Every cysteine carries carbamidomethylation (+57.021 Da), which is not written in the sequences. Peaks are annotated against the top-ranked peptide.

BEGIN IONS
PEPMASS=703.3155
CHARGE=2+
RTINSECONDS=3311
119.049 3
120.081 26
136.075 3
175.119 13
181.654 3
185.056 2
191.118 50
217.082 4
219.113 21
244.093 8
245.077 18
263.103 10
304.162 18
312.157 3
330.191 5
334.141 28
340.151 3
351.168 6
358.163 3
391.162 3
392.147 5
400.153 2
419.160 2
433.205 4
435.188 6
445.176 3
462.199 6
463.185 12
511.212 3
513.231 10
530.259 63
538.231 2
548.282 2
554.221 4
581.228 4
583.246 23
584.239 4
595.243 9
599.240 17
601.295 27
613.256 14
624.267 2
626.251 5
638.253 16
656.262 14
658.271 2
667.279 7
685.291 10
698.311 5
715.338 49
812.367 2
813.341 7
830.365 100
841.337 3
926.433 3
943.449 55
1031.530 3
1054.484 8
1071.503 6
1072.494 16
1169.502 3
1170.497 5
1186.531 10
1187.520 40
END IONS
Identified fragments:
830.37: y7
530.26: y4
943.45: y8
191.12: a2
715.34: y6
1187.52: y10
334.14: b3
601.30: y5
120.08: immonium F
219.11: b2
304.16: y2
245.08: DQ[Deamidated] internal
1072.49: y9
175.12: y1
463.19: b4
513.23: y4-NH3
263.10: FD internal
1054.48: y9-H2O
813.34: y7-NH3
435.19: a4
392.15: FDQ[Deamidated] internal
1170.50: y10-NH3
698.31: y6-NH3
433.21: y3
217.08: DQ[Deamidated]-CO internal
358.16: DQ[Deamidated]I internal
1169.50: y10-H2O
445.18: b4-H2O
Peptide call: AFDQ[Deamidated]IDNAPEER (prob. 99%)
Mods: deamidation on Q4; Formula: C59H88N16O24; Theoretical neutral mass: 1404.6157 Da; Mass error: +0.5 ppm; Bonds covered: 10 of 11; Species: Mycobacterium tuberculosis; Measured neutral mass: 1404.616 Da; Order not fixed by the main ion series: A1-F2

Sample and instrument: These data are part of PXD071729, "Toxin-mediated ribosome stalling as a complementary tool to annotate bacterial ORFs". Material from Mycobacterium tuberculosis H37Rv was analysed. Enzyme used for proteolysis: trypsin. The data come from Orbitrap Eclipse.